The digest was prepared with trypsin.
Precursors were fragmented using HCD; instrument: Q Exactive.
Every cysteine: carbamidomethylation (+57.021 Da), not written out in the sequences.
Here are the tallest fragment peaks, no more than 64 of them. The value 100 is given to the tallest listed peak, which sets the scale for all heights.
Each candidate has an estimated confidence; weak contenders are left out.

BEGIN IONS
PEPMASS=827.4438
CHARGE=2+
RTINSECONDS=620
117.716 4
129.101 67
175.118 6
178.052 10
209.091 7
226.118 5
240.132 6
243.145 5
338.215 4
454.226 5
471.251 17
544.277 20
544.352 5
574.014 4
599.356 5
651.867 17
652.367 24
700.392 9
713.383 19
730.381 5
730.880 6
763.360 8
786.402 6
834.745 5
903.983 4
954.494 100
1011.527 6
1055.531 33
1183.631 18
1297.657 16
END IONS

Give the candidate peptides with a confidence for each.
VEKNKTPALEGSPQR (0.99)

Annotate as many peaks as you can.
- 175.118: y1
- 226.118: internal PQ
- 243.145: internal KN
- 454.226: b4-NH3
- 471.251: b4
- 544.277: y5
- 700.392: b6
- 713.383: y13²⁺
- 786.402: y7
- 954.494: y9
- 1055.531: y10
- 1183.631: y11
- 1297.657: y12

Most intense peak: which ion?
m/z 954.494 represents y9, namely the last 9 residues (PALEGSPQR), charge 1+.

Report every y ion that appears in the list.
y1, y5, y7, y9, y10, y11, y12 and y13.